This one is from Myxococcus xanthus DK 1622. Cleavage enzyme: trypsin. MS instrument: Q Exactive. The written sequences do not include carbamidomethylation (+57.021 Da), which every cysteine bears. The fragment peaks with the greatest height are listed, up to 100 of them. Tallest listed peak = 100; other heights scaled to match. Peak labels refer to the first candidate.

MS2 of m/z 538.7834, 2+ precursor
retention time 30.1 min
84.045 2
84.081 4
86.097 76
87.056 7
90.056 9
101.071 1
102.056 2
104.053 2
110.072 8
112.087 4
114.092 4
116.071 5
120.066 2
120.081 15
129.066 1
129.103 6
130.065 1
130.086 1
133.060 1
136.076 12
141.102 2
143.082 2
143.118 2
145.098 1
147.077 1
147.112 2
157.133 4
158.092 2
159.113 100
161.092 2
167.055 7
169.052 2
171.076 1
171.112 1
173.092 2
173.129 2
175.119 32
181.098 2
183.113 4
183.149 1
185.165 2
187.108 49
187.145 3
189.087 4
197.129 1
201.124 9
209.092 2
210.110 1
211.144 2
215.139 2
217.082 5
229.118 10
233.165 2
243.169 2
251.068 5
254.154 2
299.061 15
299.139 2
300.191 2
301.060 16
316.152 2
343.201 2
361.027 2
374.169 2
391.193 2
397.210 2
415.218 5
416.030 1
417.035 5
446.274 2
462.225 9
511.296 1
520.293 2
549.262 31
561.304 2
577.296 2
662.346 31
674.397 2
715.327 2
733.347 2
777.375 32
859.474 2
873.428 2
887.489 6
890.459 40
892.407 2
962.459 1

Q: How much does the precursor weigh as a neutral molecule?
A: 1075.552 Da. Working: subtract the proton mass 1.00728 from the m/z, then multiply by 2.

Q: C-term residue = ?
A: R (arginine).

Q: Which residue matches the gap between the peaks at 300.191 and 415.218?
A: Observed 115.027, residue mass 115.027, matched to aspartate (D).

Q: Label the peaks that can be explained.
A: 175.119 -> y1, 391.193 -> y3, 462.225 -> y4, 549.262 -> y5, 662.346 -> y6, 777.375 -> y7, 890.459 -> y8, 187.108 -> b2, 300.191 -> b3, 415.218 -> b4, 158.092 -> y1-NH3, 374.169 -> y3-NH3, 873.428 -> y8-NH3, 397.210 -> b4-H2O, 159.113 -> a2, 145.098 -> internal AT-CO, 173.092 -> internal AT, 173.129 -> internal LS-CO, 183.113 -> internal LS-H2O, 189.087 -> internal TD-CO, 201.124 -> internal LS, 217.082 -> internal TD, 229.118 -> internal LD, 316.152 -> internal DLS, 86.097 -> L/I immonium, 112.087 -> R-NH3 immonium

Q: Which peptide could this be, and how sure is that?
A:
* SVLDLSATDR: 99%

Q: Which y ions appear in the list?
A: y1, y3, y4, y5, y6, y7 and y8.

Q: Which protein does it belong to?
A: ABC transporter, ATP-binding protein (MXAN_7145, Q1CWG5), residues 81 to 90.

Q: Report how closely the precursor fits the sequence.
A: Compared with the calculated m/z (538.7828), the error amounts to +1.2 ppm.

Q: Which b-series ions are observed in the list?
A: b2, b3 and b4.